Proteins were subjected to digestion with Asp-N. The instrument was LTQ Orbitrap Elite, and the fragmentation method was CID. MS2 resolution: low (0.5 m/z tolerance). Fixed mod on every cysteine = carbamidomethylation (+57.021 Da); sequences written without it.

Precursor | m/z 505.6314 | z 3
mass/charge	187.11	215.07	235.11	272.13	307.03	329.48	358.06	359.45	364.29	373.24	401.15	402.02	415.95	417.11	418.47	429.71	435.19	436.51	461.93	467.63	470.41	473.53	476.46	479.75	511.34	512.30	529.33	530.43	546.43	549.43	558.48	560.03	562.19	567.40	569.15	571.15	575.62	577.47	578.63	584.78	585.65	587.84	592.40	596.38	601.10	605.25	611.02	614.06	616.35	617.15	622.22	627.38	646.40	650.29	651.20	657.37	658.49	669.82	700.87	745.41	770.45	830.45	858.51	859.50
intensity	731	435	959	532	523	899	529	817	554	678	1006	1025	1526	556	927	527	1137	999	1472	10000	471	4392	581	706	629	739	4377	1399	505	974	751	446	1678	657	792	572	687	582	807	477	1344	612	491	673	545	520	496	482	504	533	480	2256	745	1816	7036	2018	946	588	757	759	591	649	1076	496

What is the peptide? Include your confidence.
- DFVRKVIKQERP - 99%

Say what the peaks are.
467.63 -> y11^3 or b11^3, 529.33 -> y4, 627.38 -> y10^2, 657.37 -> y5, 530.43 -> y4 isotope, 435.19 -> y7^2, 858.51 -> b7, 401.15 -> y3, 235.11 -> a2, 658.49 -> y5 isotope, 418.47 -> y10^3, 745.41 -> b6, 646.40 -> b5, 373.24 -> b6^2, 770.45 -> y6, 577.47 -> y9^2, 272.13 -> y2, 859.50 -> b7 isotope

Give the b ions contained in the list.
b5, b6 and b7.

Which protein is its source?
Multifunctional protein ura1 (ura1, Q09794), residues 539 to 550.

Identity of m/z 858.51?
m/z 858.51, ion b7, the first 7 residues (DFVRKVI), charge 1+.

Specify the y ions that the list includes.
y2, y3, y4, y5, y6, y7, y9 and y10.